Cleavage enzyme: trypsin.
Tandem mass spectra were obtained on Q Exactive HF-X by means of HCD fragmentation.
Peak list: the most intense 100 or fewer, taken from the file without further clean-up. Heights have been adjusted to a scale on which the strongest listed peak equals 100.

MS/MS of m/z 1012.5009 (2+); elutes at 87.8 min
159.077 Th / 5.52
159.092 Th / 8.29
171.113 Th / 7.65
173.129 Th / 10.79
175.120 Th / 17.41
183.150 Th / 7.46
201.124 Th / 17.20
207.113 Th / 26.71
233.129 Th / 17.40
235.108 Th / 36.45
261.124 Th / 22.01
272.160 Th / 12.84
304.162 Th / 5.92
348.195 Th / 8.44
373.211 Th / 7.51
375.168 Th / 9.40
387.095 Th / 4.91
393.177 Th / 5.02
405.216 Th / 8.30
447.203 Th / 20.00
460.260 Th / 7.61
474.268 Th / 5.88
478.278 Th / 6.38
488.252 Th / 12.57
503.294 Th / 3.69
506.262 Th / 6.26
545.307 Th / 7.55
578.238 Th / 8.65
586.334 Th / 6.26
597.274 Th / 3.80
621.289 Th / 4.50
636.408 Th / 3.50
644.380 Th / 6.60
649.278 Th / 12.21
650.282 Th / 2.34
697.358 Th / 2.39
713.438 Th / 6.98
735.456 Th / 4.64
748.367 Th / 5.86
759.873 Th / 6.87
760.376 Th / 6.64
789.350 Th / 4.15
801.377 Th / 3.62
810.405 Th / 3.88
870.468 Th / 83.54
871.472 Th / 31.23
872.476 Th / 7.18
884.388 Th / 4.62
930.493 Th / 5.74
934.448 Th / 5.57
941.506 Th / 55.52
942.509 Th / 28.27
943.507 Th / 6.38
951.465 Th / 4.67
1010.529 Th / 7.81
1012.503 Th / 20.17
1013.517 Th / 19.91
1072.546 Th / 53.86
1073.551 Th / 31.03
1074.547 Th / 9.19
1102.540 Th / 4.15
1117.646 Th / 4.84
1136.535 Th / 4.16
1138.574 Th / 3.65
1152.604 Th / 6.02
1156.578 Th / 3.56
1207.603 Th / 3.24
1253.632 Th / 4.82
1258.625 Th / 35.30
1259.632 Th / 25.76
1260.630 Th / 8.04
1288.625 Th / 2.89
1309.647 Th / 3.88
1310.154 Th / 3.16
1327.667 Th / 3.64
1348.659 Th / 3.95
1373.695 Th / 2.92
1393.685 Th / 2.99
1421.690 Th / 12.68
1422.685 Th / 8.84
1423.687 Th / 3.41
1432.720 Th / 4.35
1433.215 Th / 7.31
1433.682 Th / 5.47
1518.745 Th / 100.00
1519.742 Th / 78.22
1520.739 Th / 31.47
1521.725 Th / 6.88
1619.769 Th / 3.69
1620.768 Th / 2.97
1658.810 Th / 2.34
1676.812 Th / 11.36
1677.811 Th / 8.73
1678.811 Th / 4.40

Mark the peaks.
175.120 -> y1, 304.162 -> y2, 474.268 -> y4, 545.307 -> y5, 644.380 -> y6, 870.468 -> y8, 941.506 -> y9, 1072.546 -> y10, 1258.625 -> y11, 1421.690 -> y12, 1518.745 -> y13, 759.873 -> y13++, 810.405 -> y14++, 1676.812 -> y15, 235.108 -> b2, 348.195 -> b3, 405.216 -> b4, 506.262 -> b5, 1658.810 -> y15-H2O, 488.252 -> b5-H2O, 748.367 -> b7-H2O, 934.448 -> b8-H2O, 1136.535 -> b10-H2O, 207.113 -> a2, 1012.503 -> p++, 159.077 -> internal GT, 171.113 -> internal IG, 233.129 -> internal PY-CO, 261.124 -> internal PY, 272.160 -> internal IGT, 447.203 -> internal PYW, 649.278 -> internal PYWMA, 159.092 -> immonium W, 650.282 -> internal PYWMA M+1, 760.376 -> y13++ M+1, 871.472 -> y8 M+1, 872.476 -> y8 M+2, 942.509 -> y9 M+1, 943.507 -> y9 M+2, 1073.551 -> y10 M+1, 1074.547 -> y10 M+2, 1259.632 -> y11 M+1, 1260.630 -> y11 M+2, 1422.685 -> y12 M+1, 1423.687 -> y12 M+2, 1519.742 -> y13 M+1, 1520.739 -> y13 M+2, 1677.811 -> y15 M+1, 1678.811 -> y15 M+2

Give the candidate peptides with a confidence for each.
{"SFIGTPYWMAPEVAAVER": 0.99}